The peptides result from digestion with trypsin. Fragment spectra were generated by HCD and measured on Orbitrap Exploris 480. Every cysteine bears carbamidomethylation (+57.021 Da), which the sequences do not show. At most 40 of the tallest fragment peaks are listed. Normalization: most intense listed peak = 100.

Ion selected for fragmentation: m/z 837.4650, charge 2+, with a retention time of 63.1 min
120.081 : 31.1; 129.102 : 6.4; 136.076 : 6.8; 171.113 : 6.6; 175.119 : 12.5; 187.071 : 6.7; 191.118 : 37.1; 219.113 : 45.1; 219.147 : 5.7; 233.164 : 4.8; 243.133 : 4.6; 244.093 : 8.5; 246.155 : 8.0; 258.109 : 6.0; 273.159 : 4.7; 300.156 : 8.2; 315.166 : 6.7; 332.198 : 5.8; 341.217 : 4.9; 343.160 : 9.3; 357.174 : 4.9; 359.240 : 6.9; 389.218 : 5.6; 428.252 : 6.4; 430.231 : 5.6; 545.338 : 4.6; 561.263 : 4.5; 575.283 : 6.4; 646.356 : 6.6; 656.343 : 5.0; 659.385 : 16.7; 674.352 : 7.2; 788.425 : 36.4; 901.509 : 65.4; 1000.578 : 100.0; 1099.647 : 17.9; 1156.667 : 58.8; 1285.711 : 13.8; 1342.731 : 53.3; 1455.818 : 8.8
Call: AFIGEGVVIENSVIAR, 99%
Mods: none | Formula: C75H124N20O23 | Theoretical neutral mass: 1672.9148 Da | Explained intensity: 91% | Cleavages seen: 13 of 15 | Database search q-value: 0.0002 | Observed mass: 1672.915 Da
Fragment matches:
ion	m/z
y1	175.119
y2	246.155
y3	359.240
y5	545.338
y6	659.385
y7	788.425
y8	901.509
y9	1000.578
y10	1099.647
y11	1156.667
y12	1285.711
y13	1342.731
y14	1455.818
b2	219.113
b3	332.198
b4	389.218
b6	575.283
b7	674.352
b7-H2O	656.343
a2	191.118
a7	646.356
int. IG	171.113
int. GE	187.071
int. IE	243.133
int. EN	244.093
int. IGE	300.156
int. GEGV	343.160
int. IEN	357.174
imm. F	120.081